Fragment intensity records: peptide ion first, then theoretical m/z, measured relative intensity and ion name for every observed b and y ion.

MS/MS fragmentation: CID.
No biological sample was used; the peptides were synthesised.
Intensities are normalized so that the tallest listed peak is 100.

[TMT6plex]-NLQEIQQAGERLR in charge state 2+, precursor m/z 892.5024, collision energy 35
• 288.203 — 10 <y2>
• 344.213 — 35 <b1>
• 444.304 — 35 <y3>
• 457.297 — 30 <b2>
• 573.347 — 5 <y4>
• 585.356 — 35 <b3>
• 630.368 — 10 <y5>
• 701.405 — 15 <y6>
• 714.398 — 100 <b4>
• 720.900 — 30 <y12++>
• 748.905 — 35 <b11++>
• 805.447 — 60 <b12++>
• 827.482 — 50 <b5>
• 829.464 — 15 <y7>
• 955.541 — 40 <b6>
• 957.522 — 5 <y8>
• 1070.607 — 60 <y9>
• 1083.600 — 35 <b7>
• 1154.637 — 40 <b8>
• 1199.649 — 5 <y10>
• 1211.658 — 10 <b9>
• 1327.708 — 5 <y11>
• 1340.701 — 65 <b10>
• 1440.792 — 10 <y12>
• 1496.802 — 15 <b11>
• 1609.886 — 50 <b12>

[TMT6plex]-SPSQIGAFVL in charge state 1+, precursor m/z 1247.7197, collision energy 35
• 501.287 — 3 <b3>
• 629.346 — 25 <b4>
• 742.430 — 31 <b5>
• 799.451 — 18 <b6>
• 870.488 — 43 <b7>
• 931.525 — 14 <y9>
• 1017.557 — 89 <b8>
• 1116.625 — 100 <b9>

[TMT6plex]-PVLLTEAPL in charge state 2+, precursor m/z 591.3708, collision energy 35
• 229.155 — 51 <y2>
• 300.192 — 5 <y3>
• 426.291 — 1 <b2>
• 429.234 — 1 <y4>
• 530.282 — 3 <y5>
• 539.375 — 1 <b3>
• 652.460 — 5 <b4>
• 753.507 — 3 <b5>
• 882.550 — 10 <b6>
• 953.587 — 100 <b7>

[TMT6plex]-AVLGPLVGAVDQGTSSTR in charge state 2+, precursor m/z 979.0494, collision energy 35
• 301.207 — 18 <b1>
• 363.199 — 1 <y3>
• 400.276 — 41 <b2>
• 450.231 — 2 <y4>
• 513.360 — 43 <b3>
• 551.278 — 2 <y5>
• 570.381 — 34 <b4>
• 608.300 — 5 <y6>
• 667.434 — 3 <b5>
• 694.362 — 1 <y14++>
• 736.358 — 100 <y7>
• 779.415 — 2 <y16++>
• 780.518 — 31 <b6>
• 851.385 — 23 <y8>
• 879.586 — 41 <b7>
• 936.608 — 9 <b8>
• 950.454 — 10 <y9>
• 1007.645 — 11 <b9>
• 1021.491 — 9 <y10>
• 1078.512 — 65 <y11>
• 1106.714 — 11 <b10>
• 1177.581 — 16 <y12>
• 1221.740 — 65 <b11>
• 1290.665 — 4 <y13>
• 1349.799 — 5 <b12>
• 1387.718 — 46 <y14>
• 1444.739 — 64 <y15>
• 1507.868 — 1 <b14>
• 1557.823 — 34 <y16>
• 1594.900 — 1 <b15>
• 1656.891 — 11 <y17>
• 1782.980 — 2 <b17>

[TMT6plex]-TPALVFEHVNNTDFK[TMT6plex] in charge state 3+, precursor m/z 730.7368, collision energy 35
• 331.218 — 10 <b1>
• 376.276 — 13 <y1>
• 499.308 — 3 <b3>
• 523.344 — 54 <y2>
• 533.790 — 1 <y7++>
• 562.819 — 100 <b8++>
• 602.320 — 27 <y8++>
• 612.392 — 98 <b4>
• 638.371 — 21 <y3>
• 666.841 — 4 <y9++>
• 669.374 — 25 <b10++>
• 711.460 — 31 <b5>
• 739.419 — 15 <y4>
• 740.375 — 7 <y10++>
• 776.920 — 9 <b12++>
• 789.909 — 1 <y11++>
• 834.433 — 49 <b13++>
• 853.462 — 21 <y5>
• 858.529 — 14 <b6>
• 907.967 — 10 <b14++>
• 930.496 — 25 <y14++>
• 967.505 — 80 <y6>
• 987.571 — 64 <b7>
• 1066.573 — 22 <y7>
• 1124.630 — 6 <b8>
• 1203.632 — 5 <y8>
• 1223.699 — 1 <b9>
• 1337.741 — 2 <b10>

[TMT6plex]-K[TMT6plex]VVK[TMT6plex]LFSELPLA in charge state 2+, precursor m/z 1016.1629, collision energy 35
• 587.428 — 3 <b1>
• 629.350 — 2 <y6>
• 686.497 — 2 <b2>
• 701.991 — 8 <b6++>
• 745.507 — 8 <b7++>
• 785.565 — 2 <b3>
• 810.029 — 59 <b8++>
• 866.571 — 100 <b9++>
• 915.097 — 10 <b10++>
• 971.639 — 13 <b11++>
• 1142.823 — 1 <b4>
• 1246.761 — 1 <y9>
• 1255.907 — 1 <b5>
• 1402.975 — 1 <b6>
• 1444.898 — 1 <y11>
• 1619.050 — 2 <b8>
• 1732.134 — 3 <b9>

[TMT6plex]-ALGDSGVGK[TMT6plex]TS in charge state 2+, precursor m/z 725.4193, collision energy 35
• 301.207 — 16 <b1>
• 414.291 — 14 <b2>
• 471.313 — 6 <b3>
• 490.267 — 1 <y8++>
• 564.355 — 4 <y3>
• 586.340 — 100 <b4>
• 621.377 — 21 <y4>
• 622.374 — 49 <b9++>
• 673.372 — 48 <b5>
• 720.445 — 2 <y5>
• 730.393 — 4 <b6>
• 777.467 — 11 <y6>
• 829.462 — 13 <b7>
• 864.499 — 90 <y7>
• 886.483 — 4 <b8>
• 979.526 — 7 <y8>
• 1036.547 — 26 <y9>
• 1149.631 — 19 <y10>

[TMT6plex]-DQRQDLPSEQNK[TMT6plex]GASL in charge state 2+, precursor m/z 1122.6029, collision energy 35
• 345.197 — 3 <b1>
• 629.357 — 2 <b3>
• 704.450 — 4 <y5>
• 757.415 — 2 <b4>
• 818.493 — 4 <y6>
• 872.442 — 59 <b5>
• 886.479 — 2 <y14++>
• 946.552 — 10 <y7>
• 949.510 — 10 <b12++>
• 950.508 — 100 <y15++>
• 978.021 — 7 <b13++>
• 985.526 — 15 <b6>
• 1013.540 — 12 <b14++>
• 1057.056 — 11 <b15++>
• 1075.594 — 6 <y8>
• 1082.579 — 2 <b7>
• 1162.627 — 3 <y9>
• 1259.679 — 27 <y10>
• 1298.654 — 9 <b9>
• 1372.763 — 57 <y11>
• 1426.712 — 2 <b10>
• 1487.790 — 3 <y12>
• 1540.755 — 3 <b11>
• 1615.849 — 1 <y13>
• 1900.009 — 3 <y15>

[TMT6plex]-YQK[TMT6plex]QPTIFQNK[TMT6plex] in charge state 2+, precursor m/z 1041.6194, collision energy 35
• 376.276 — 22 <y1>
• 393.234 — 4 <b1>
• 490.319 — 14 <y2>
• 521.292 — 9 <b2>
• 602.848 — 9 <y8++>
• 602.858 — 3 <b6++>
• 618.377 — 19 <y3>
• 659.400 — 7 <b7++>
• 732.934 — 8 <b8++>
• 765.446 — 51 <y4>
• 781.477 — 19 <y9++>
• 796.964 — 10 <b9++>
• 845.506 — 22 <y10++>
• 853.985 — 16 <b10++>
• 878.550 — 51 <b3>
• 979.577 — 20 <y6>
• 1006.609 — 100 <b4>
• 1076.630 — 95 <y7>
• 1103.661 — 2 <b5>
• 1204.709 — 31 <b6>
• 1317.793 — 28 <b7>
• 1464.861 — 15 <b8>
• 1561.947 — 10 <y9>
• 1592.920 — 11 <b9>
• 1690.005 — 5 <y10>
• 1706.963 — 13 <b10>

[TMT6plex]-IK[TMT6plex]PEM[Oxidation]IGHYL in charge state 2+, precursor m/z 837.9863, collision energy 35
• 301.668 — 3 <y5++>
• 343.254 — 2 <b1>
• 432.224 — 5 <y3>
• 489.246 — 4 <y4>
• 537.325 — 3 <b5++>
• 593.867 — 5 <b6++>
• 602.330 — 7 <y5>
• 622.378 — 8 <b7++>
• 666.863 — 4 <y9++>
• 690.907 — 78 <b8++>
• 700.512 — 25 <b2>
• 749.365 — 19 <y6>
• 772.439 — 100 <b9++>
• 797.565 — 30 <b3>
• 926.608 — 11 <b4>
• 975.460 — 12 <y8>
• 1073.643 — 5 <b5>
• 1186.727 — 8 <b6>
• 1243.748 — 10 <b7>
• 1332.718 — 3 <y9>

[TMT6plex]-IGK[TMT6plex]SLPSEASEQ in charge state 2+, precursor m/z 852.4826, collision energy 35
• 343.254 — 2 <b1>
• 527.855 — 2 <b6++>
• 571.371 — 8 <b7++>
• 635.892 — 54 <b8++>
• 671.411 — 46 <b9++>
• 714.927 — 39 <b10++>
• 747.316 — 23 <y7>
• 757.534 — 8 <b3>
• 779.448 — 100 <b11++>
• 844.566 — 4 <b4>
• 957.650 — 37 <b5>
• 1141.734 — 3 <b7>
• 1270.777 — 6 <b8>
• 1341.814 — 4 <b9>
• 1361.711 — 8 <y11>
• 1428.846 — 3 <b10>
• 1557.889 — 3 <b11>